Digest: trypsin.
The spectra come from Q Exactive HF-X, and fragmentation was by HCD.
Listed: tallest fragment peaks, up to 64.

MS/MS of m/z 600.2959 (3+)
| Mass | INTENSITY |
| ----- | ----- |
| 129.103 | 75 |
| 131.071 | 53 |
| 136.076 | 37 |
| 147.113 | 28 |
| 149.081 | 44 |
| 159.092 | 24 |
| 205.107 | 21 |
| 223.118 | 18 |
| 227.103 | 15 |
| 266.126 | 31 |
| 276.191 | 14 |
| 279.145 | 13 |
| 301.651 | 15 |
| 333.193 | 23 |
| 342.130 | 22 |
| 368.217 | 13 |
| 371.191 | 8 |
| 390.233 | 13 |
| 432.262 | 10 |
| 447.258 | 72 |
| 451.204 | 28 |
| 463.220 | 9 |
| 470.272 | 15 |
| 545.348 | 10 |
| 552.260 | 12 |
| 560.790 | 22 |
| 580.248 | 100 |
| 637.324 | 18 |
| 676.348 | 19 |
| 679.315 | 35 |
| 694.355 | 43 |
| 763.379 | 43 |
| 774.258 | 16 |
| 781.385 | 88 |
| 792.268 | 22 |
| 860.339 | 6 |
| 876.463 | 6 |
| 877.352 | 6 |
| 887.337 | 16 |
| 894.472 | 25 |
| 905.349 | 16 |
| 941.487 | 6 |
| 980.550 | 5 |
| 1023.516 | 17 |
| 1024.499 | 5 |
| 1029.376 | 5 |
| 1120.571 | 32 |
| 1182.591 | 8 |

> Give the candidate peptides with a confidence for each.
HQGQEVPEDSFLVWK
Assignment confidence: 0.99

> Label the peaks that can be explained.
129.10: y1-H2O+
147.11: y1+
159.09: imm W
266.13: b2+
333.19: y2+
342.13: PED internal
432.26: y3+
447.26: SFLV internal
451.20: b4+
463.22: DSFL internal
545.35: y4+
560.79: y9++
580.25: b5+
679.32: b6+
876.46: y7-H2O+
894.47: y7+
1023.52: y8+
1120.57: y9+

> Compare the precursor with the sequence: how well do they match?
Since the calculated m/z is 600.2968, the error works out to -1.5 ppm.

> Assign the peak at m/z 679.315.
The ion observed at m/z 679.315 is b6+. It represents the first 6 residues (HQGQEV), charge 1+.

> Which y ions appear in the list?
y1, y2, y3, y4, y7, y8 and y9.